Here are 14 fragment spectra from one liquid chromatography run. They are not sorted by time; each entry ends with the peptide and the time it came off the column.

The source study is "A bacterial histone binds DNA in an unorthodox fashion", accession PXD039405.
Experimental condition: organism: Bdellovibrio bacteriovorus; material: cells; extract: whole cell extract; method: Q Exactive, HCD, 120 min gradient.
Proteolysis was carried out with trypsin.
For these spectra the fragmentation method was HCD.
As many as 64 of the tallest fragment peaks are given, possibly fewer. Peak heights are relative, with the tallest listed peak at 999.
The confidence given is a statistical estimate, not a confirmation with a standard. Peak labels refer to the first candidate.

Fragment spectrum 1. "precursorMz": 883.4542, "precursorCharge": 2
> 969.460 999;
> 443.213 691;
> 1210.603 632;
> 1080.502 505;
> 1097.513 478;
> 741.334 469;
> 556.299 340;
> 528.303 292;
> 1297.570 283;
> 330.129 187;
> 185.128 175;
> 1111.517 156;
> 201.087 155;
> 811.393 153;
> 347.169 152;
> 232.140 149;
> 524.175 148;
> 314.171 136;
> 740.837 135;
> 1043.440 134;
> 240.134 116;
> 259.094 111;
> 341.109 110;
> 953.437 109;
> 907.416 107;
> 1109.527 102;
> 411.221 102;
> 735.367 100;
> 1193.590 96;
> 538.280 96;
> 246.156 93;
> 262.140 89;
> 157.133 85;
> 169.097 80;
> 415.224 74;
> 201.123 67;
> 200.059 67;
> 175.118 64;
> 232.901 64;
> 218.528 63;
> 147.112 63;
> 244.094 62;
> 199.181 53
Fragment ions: y1 +K (147.112), y3 +YT (411.221), y7 (811.393), y9 +GT (969.460), y10 +Q (1097.513), y11 +L (1210.603), b2 +LA (185.128), b3 +E (314.171), b4 +E (443.213), b5 +I (556.299), y10-NH3 (1080.502), a2 (157.133), a5 (528.303), internal AE (201.087), internal EE (259.094), internal AEE (330.129)
Shortlist:
- LAEEILQGTSNAQYTK (secure)
tR = 90.0 min

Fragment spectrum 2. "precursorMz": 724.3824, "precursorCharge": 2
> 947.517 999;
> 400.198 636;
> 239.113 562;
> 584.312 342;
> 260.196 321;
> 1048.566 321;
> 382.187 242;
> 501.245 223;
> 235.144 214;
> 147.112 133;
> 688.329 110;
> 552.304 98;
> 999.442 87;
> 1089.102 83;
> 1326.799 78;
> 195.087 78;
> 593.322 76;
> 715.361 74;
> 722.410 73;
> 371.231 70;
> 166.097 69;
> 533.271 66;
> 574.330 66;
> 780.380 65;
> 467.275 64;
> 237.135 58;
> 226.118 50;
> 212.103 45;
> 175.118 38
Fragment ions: y1 +K (147.112), y2 +L (260.196), y4 +YE (552.304), y6 +GI (722.410), y8 +PQ (947.517), y9 +T (1048.566), y10^2+ +H (593.322), b3 +YVH (400.198), b4 +T (501.245), y3-H2O (371.231), y10-H2O^2+ (584.312), b3-H2O (382.187), a2 (235.144), internal PQ (226.118), internal VH (237.135), internal HT (239.113), internal PQGIYE (688.329)
Shortlist:
- YVHTPQGIYELK (secure)
tR = 72.9 min

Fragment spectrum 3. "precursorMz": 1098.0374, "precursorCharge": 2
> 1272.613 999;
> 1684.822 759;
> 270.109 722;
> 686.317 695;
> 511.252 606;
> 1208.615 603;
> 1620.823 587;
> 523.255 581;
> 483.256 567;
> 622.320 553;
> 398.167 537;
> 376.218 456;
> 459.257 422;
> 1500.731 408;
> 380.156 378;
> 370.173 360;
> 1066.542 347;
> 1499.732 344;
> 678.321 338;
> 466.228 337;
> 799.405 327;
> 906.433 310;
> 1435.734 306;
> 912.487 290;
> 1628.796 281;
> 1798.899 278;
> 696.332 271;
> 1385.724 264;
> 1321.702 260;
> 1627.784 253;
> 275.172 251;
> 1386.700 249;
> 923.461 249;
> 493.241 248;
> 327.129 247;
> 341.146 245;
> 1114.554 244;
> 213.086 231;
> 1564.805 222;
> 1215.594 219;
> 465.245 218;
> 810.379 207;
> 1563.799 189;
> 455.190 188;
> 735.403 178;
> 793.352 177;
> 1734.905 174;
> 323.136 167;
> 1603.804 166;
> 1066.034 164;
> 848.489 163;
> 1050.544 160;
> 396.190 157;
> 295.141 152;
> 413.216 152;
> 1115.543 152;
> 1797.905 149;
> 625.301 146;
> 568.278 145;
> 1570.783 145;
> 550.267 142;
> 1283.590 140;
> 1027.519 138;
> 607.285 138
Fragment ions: y3 +GAK (275.172), y4 +T (376.218), y5 +M[+15.9949] (523.255), y6 +Y (686.317), y7 +L (799.405), y8 +L (912.487), y9 +D (1027.519), y10 +S (1114.554), y11 +T (1215.594), y12 +G (1272.613), y14 +NL (1499.732), y15 +A (1570.783), y16 +G (1627.784), y17 +G (1684.822), y18 +L (1797.905), b3 +GPD (270.109), b4 +G (327.129), b5 +A (398.167), b6 +L (511.252), b7 +G (568.278), b8 +G (625.301), b9 +A (696.332), b10 +N (810.379), b11 +L (923.461), b15 (1283.590), y5-CH4SO (459.257), y6-CH4SO (622.320), y7-CH4SO (735.403), y8-CH4SO (848.489), y10-CH4SO (1050.544), y12-CH4SO (1208.615), y13-CH4SO (1321.702), y16-CH4SO (1563.799), y17-CH4SO (1620.823), b5-H2O (380.156), b6-H2O (493.241), b7-H2O (550.267), b8-H2O (607.285), b9-H2O (678.321), b10-NH3 (793.352), b11-NH3 (906.433), a5 (370.173), a6 (483.256), precursor-CH4SO^2+ (1066.034), internal PD (213.086), internal PDGA (341.146), precursor-CH4SO^2+ iso1 (1066.542), y14 iso1 (1500.731), y16-CH4SO iso1 (1564.805), y16 iso1 (1628.796), y18 iso1 (1798.899)
Shortlist:
- GPDGALGGANLGTSDLLYM[+15.9949]TGAK (secure)
tR = 119.2 min

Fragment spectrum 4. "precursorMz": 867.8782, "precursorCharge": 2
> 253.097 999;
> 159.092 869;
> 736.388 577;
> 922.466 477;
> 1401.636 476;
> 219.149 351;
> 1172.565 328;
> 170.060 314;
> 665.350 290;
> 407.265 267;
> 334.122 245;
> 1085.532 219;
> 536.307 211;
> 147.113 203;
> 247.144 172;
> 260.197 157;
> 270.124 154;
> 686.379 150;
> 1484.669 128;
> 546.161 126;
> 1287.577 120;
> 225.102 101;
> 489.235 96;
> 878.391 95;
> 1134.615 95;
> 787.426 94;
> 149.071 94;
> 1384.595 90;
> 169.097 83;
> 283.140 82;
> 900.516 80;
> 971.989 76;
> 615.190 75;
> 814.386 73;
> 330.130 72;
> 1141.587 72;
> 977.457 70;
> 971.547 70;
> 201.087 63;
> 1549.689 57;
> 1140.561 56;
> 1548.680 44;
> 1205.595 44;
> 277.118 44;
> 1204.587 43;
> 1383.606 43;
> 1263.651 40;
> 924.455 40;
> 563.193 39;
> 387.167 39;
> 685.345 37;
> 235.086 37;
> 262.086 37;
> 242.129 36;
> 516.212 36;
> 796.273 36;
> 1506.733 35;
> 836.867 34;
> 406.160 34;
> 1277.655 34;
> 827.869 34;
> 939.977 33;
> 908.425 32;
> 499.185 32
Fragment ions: y1 +K (147.113), y2 +L (260.197), y3 +F (407.265), y4 +E (536.307), y5 +E (665.350), y6 +A (736.388), y7 +W (922.466), y8 +Y (1085.532), y9 +S (1172.565), y11 +ND (1401.636), y12 +M[+15.9949] (1548.680), b2 +WM[+15.9949] (334.122), b4 +ND (563.193), y11-NH3 (1384.595), y12-CH4SO (1484.669), b2-CH4SO (270.124), b4-NH3 (546.161), internal AE (201.087), internal M[+15.9949]N (262.086), internal EF (277.118), internal AEE (330.130), internal WAE (387.167), internal EEF (406.160), internal WAEE (516.212), imm W (159.092), y12 iso1 (1549.689)
Shortlist:
- WM[+15.9949]NDSYWAEEFLK (secure)
tR = 128.5 min

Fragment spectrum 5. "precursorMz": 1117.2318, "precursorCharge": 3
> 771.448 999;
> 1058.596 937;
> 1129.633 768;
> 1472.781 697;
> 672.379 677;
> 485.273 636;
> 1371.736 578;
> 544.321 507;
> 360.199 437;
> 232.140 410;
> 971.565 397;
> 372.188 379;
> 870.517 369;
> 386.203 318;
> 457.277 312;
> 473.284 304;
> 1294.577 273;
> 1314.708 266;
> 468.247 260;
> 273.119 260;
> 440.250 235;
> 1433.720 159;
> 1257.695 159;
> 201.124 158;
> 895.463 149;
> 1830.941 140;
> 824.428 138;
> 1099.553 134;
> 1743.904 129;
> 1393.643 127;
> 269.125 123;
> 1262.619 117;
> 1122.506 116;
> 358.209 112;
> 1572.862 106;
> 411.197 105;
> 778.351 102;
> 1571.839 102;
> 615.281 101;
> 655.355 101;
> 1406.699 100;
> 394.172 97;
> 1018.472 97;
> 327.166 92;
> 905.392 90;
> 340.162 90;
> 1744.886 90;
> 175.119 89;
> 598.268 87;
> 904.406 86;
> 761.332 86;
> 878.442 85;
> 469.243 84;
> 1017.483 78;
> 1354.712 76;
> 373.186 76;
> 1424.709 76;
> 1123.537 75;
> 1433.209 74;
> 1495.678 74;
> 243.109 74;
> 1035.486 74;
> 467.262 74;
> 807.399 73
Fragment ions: y1 +R (175.119), y2 +G (232.140), y3 +Q (360.199), y4 +L (473.284), y5 +A (544.321), y6 +Q (672.379), y7 +V (771.448), y8 +V (870.517), y9 +T (971.565), y10 +S (1058.596), y11 +A (1129.633), y12 +Q (1257.695), y13 +G (1314.708), y14 +G (1371.736), y15 +T (1472.781), y16 +V (1571.839), y18 +GD (1743.904), y19 +S (1830.941), y30^2+ (1433.209), b2 +VT (201.124), b4 +GN (372.188), b5 +I (485.273), b9 (824.428), b10 +A (895.463), b12 +GF (1099.553), b13 +Y (1262.619), y6-NH3 (655.355), y14-NH3 (1354.712), y30-NH3^2+ (1424.709), b5-H2O (467.262), b5-NH3 (468.247), b9-NH3 (807.399), b10-NH3 (878.442), a5 (457.277), internal GNA (243.109), internal PGN (269.125), internal TGN (273.119), internal PGNA (340.162), internal TGNI (386.203), internal PGNAA (411.197), y30^2+ iso1 (1433.720)
Shortlist:
- VTGNIPGNAAGFYGSLSGDVTGGQASTVVQALQGR (secure)
tR = 130.5 min

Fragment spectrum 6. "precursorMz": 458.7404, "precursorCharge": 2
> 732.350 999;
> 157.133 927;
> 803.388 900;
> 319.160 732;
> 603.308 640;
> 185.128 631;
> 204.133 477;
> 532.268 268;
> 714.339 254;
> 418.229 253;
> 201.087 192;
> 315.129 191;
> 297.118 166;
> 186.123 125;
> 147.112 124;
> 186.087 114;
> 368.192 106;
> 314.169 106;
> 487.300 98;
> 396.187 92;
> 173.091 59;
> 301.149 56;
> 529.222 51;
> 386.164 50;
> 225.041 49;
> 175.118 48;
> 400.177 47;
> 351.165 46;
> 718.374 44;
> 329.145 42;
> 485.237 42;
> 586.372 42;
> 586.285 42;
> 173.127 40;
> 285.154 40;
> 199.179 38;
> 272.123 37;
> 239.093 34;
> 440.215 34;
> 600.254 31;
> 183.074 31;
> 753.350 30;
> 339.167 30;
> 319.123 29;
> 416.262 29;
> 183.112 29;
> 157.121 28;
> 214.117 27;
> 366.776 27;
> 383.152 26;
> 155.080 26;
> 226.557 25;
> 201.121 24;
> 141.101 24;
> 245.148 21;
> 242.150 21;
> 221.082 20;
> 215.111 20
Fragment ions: y1 +K (147.112), y2 +G (204.133), y3 +D (319.160), y4 +V (418.229), y5 +N (532.268), y6 +A (603.308), y7 +E (732.350), y8 +A (803.388), b2 +LA (185.128), b3 +E (314.169), y2-H2O (186.123), y3-H2O (301.149), y6-NH3 (586.285), y7-H2O (714.339), a2 (157.133), internal AE-CO (173.091), internal AE-H2O (183.074), internal AN (186.087), internal AE (201.087), internal NV (214.117), internal AEA (272.123), internal ANV (285.154), internal EAN-H2O (297.118), internal EAN (315.129), internal NVD (329.145), internal AEAN (386.164)
Shortlist:
- LAEANVDGK (secure)
tR = 41.1 min

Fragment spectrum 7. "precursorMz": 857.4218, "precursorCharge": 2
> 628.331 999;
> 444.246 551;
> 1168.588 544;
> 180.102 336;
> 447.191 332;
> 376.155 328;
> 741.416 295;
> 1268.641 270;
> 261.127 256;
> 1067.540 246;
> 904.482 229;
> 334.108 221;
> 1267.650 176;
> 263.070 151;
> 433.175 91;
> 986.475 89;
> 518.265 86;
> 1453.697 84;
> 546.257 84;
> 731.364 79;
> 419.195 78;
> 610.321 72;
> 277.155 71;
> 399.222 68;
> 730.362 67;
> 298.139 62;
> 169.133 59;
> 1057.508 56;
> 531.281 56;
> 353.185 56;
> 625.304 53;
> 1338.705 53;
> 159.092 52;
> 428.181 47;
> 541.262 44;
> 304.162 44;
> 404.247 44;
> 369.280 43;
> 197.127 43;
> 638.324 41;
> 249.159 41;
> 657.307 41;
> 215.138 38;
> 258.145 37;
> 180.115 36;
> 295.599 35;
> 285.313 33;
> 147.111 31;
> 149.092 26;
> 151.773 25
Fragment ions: y1 +K (147.111), y4 +PAE (444.246), y5 +S (531.281), y6 +P (628.331), y7 +L (741.416), y8 +Y (904.482), y9 +Y (1067.540), y10 +T (1168.588), y11 +V (1267.650), y12 +A (1338.705), b2 +LM[+15.9949] (261.127), b3 +D (376.155), b4 +A (447.191), b5 +V (546.257), y2-H2O (258.145), y6-H2O (610.321), b2-CH4SO (197.127), a4 (419.195), a5 (518.265), internal YL-CO (249.159), internal M[+15.9949]D (263.070), internal YL (277.155), internal PAE (298.139), internal M[+15.9949]DA (334.108), internal TYY (428.181), internal M[+15.9949]DAV (433.175)
Shortlist:
- LM[+15.9949]DAVTYYLPSPAEK (secure)
tR = 110.2 min

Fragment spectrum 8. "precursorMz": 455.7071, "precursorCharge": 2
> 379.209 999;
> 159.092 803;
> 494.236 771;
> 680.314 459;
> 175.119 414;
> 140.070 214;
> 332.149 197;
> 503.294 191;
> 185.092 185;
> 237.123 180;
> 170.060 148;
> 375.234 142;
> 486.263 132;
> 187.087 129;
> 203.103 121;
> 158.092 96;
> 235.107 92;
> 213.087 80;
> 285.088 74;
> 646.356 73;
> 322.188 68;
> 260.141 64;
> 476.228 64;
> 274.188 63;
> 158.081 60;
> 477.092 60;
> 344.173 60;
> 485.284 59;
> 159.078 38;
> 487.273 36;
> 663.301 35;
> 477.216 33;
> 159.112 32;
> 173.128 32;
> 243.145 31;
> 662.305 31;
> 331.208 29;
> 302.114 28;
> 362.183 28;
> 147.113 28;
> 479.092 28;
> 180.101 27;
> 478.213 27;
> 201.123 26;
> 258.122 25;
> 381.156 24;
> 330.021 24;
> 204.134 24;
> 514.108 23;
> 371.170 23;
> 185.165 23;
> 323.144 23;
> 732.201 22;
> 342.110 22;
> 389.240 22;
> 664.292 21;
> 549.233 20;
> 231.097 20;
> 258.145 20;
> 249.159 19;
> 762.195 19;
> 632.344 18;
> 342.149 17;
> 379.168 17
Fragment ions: y1 +R (175.119), y2 +F (322.188), y3 +G (379.209), y4 +D (494.236), y5 +W (680.314), b2 +ET (231.097), y1-NH3 (158.092), y3-NH3 (362.183), y4-H2O (476.228), y5-H2O (662.305), y5-NH3^2+ (332.149), b2-H2O (213.087), a2 (203.103), internal WD (302.114), imm W (159.092)
Shortlist:
- ETWDGFR (secure)
tR = 82.6 min

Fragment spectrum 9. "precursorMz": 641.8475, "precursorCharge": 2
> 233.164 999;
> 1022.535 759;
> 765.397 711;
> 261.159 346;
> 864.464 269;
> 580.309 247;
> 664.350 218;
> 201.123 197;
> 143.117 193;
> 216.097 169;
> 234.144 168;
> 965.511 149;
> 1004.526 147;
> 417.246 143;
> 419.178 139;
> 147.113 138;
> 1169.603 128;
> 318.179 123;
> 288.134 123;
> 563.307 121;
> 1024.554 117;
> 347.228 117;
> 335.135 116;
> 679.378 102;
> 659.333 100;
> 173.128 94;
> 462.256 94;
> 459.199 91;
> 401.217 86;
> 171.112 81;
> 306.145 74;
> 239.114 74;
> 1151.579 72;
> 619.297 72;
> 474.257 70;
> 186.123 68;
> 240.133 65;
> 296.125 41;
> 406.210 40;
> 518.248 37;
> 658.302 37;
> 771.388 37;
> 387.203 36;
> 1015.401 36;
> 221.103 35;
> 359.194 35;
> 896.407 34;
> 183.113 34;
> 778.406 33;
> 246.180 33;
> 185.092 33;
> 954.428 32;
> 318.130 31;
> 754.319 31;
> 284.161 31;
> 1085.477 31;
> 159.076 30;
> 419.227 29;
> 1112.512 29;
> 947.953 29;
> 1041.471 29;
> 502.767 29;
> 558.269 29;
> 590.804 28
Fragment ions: y1 +K (147.113), y2 +S (234.144), y3 +I (347.228), y4 +D (462.256), y5 +T (563.307), y6 +T (664.350), y7 +T (765.397), y8 +V (864.464), y9 +T (965.511), y10 +G (1022.535), y11 +F (1169.603), b2 +LF (261.159), b3 +G (318.179), b4 +T (419.227), y9-H2O^2+ (474.257), y10-H2O (1004.526), y10-H2O^2+ (502.767), b4-H2O (401.217), a2 (233.164), internal GT (159.076), internal TV-CO (173.128), internal TV-H2O (183.113), internal TV (201.123), internal FGT-H2O (288.134), internal FGT (306.145), internal TTD (318.130), internal GTVT (359.194), internal TTTD (419.178)
Shortlist:
- LFGTVTTTDISK (secure)
tR = 91.0 min

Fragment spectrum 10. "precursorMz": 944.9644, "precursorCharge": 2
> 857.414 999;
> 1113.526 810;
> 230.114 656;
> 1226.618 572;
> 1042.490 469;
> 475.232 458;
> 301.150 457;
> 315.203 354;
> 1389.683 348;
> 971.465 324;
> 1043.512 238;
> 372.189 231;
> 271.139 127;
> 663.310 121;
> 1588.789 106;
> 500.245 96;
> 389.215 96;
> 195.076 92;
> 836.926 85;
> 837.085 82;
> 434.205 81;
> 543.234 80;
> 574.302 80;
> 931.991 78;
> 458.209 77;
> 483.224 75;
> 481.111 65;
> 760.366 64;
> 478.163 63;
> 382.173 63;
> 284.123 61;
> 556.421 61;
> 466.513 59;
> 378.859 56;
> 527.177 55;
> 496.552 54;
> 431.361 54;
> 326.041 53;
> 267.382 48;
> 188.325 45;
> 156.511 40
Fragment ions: y3 +PAK (315.203), y4 +C[+57.0215] (475.232), y5 +V (574.302), y7 +GE (760.366), y8 +P (857.414), y9 +N (971.465), y10 +A (1042.490), y11 +A (1113.526), y12 +I (1226.618), y13 +Y (1389.683), y15 +AQ (1588.789), b2 +TQ (230.114), b3 +A (301.150), b4 +A (372.189), b5 +Q (500.245), b6 +Y (663.310), y4-NH3 (458.209), b3-NH3 (284.123), b5-NH3 (483.224), internal QAA (271.139), internal AAQY (434.205)
Shortlist:
- TQAAQYIAANPGEVC[+57.0215]PAK (secure)
tR = 79.8 min

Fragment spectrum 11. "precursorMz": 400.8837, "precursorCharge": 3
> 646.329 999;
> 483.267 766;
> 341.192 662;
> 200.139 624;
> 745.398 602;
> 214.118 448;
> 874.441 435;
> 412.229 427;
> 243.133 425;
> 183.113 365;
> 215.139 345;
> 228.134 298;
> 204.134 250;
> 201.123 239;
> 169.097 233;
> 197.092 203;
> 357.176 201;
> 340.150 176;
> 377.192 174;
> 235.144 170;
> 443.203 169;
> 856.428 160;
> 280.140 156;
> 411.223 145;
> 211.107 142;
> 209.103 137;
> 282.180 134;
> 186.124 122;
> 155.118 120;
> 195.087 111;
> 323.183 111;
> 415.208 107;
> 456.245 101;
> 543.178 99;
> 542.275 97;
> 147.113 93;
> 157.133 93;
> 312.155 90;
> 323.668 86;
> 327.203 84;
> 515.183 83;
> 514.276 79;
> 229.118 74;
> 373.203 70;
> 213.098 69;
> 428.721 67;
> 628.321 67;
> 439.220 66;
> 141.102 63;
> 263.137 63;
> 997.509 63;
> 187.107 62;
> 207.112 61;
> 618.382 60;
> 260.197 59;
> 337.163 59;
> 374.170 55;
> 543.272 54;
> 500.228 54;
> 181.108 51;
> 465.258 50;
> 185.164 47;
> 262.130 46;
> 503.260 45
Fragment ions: y1 +K (147.113), y2 +G (204.134), y3 +H (341.192), y4 +A (412.229), y5 +A (483.267), y6 +Y (646.329), y6^2+ (323.668), y7 +V (745.398), y7^2+ (373.203), y8 +E (874.441), b2 +VN (214.118), b3 +L (327.203), b4 +E (456.245), b9 (997.509), y2-NH3 (187.107), y3-H2O (323.183), y8-H2O (856.428), y8-H2O^2+ (428.721), b2-NH3 (197.092), b4-NH3 (439.220), a2 (186.124), internal AH-CO (181.108), internal HG (195.087), internal NL-CO (200.139), internal EV-CO (201.123), internal AH (209.103), internal EV-H2O (211.107), internal LE-CO (215.139), internal NL (228.134), internal EV (229.118), internal VY-CO (235.144), internal LE (243.133), internal VY (263.137), internal AAH (280.140), internal AAHG (337.163), internal NLE (357.176), internal YAAH (443.203)
Shortlist:
- VNLEVYAAHGK (secure)
tR = 60.2 min

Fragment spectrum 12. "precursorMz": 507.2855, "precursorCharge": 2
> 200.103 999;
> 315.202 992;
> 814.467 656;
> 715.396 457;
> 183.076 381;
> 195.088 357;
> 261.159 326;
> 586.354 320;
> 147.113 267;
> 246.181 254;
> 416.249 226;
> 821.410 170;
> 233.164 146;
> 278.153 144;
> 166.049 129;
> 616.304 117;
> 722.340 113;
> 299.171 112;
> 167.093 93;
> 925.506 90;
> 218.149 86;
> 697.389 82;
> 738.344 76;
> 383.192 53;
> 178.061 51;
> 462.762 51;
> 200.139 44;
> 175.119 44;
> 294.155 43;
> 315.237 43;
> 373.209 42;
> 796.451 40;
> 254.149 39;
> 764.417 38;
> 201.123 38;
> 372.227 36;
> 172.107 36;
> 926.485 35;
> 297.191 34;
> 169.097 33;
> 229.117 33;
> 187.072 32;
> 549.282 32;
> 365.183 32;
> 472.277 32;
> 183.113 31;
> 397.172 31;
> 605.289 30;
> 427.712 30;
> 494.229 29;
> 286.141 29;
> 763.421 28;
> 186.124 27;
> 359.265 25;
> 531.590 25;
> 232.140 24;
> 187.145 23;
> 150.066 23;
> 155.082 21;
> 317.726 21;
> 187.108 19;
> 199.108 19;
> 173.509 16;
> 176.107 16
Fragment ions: y1 +K (147.113), y2 +A (218.149), y3 +P (315.202), y4 +T (416.249), y6 +GL (586.354), y7 +E (715.396), y8 +V (814.467), b2 +AQ (200.103), b3 +V (299.171), y2-H2O (200.139), y2-NH3 (201.123), y3-H2O (297.191), y7-H2O (697.389), y8-H2O (796.451), y9-H2O^2+ (462.762), b2-NH3 (183.076), a2 (172.107), internal PA (169.097), internal EG (187.072), internal TP (199.108), internal VE (229.117), internal VEG (286.141)
Shortlist:
- AQVEGLTPAK (secure)
Further peaks fit a co-eluting peptide: GHVDLTDMK (2+, m/z 508.25): b2 (195.088), y2 (278.153), b3 (294.155), y4 (494.229), y6 (722.340), b7 (738.344), y7 (821.410)
tR = 52.2 min

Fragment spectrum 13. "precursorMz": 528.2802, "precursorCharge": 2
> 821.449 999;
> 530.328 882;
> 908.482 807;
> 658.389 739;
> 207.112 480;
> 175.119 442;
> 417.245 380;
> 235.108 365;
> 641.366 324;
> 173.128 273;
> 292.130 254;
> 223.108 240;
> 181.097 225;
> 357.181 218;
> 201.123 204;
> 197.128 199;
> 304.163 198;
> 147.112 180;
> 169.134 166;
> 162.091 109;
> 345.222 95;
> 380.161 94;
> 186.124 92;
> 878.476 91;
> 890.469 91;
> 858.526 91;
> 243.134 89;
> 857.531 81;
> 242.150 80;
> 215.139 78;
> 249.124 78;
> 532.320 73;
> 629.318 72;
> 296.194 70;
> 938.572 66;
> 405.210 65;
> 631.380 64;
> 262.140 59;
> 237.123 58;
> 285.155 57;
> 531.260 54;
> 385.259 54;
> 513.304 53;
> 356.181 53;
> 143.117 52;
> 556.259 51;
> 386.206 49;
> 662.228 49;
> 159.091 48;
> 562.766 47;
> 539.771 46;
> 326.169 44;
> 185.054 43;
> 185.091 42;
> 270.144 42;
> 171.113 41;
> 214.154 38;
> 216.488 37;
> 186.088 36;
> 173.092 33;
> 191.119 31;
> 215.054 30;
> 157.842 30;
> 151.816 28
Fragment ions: y1 +R (175.119), y2 +E (304.163), y3 +I (417.245), y4 +L (530.328), y5 +Q (658.389), y6 +Y (821.449), y7 +S (908.482), b2 +FS (235.108), y4-NH3 (513.304), y5-NH3 (641.366), y7-H2O (890.469), b3-H2O (380.161), a2 (207.112), internal QL-CO (214.154), internal IE-CO (215.139), internal QL (242.150), internal IE (243.134), internal YQ (292.130), internal YQL (405.210)
Shortlist:
- FSYQLIER (secure)
tR = 93.0 min

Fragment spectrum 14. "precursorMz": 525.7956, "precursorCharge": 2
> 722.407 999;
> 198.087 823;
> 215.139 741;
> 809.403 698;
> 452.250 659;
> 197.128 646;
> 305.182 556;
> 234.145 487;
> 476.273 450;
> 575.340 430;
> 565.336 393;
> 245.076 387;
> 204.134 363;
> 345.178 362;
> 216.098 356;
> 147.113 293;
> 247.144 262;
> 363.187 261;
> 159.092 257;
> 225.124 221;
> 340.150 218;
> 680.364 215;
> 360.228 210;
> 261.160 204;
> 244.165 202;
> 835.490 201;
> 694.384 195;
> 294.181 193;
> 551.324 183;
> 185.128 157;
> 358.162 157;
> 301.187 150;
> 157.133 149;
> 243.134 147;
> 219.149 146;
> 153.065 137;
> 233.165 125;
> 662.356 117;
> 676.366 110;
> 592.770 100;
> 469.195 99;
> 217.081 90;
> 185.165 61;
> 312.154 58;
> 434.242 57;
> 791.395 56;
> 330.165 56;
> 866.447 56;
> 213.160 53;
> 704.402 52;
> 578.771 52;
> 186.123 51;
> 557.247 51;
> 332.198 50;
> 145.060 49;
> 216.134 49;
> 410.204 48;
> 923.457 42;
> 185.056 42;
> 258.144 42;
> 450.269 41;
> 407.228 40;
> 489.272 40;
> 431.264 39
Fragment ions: y1 +K (147.113), y2 +S (234.145), y3 +E (363.187), y4 +I (476.273), y5 +V (575.340), y6 +F (722.407), y7 +L (835.490), b2 +GS (145.060), b3 +A (216.098), y2-H2O (216.134), y3-H2O (345.178), y6-H2O (704.402), b3-H2O (198.087), internal IES-H2O (312.154), internal IES (330.165), internal ALF (332.198), internal LFV (360.228), internal ALFV (431.264), internal FVIE (489.272)
Shortlist:
- GSALFVIESK (secure)
Further peaks fit a co-eluting peptide: EIDEIFTGK (2+, m/z 526.27): y2 (204.134), b2 (243.134), y3 (305.182), b3 (358.162), y4 (452.250), y5 (565.336), y7 (809.403)
tR = 96.2 min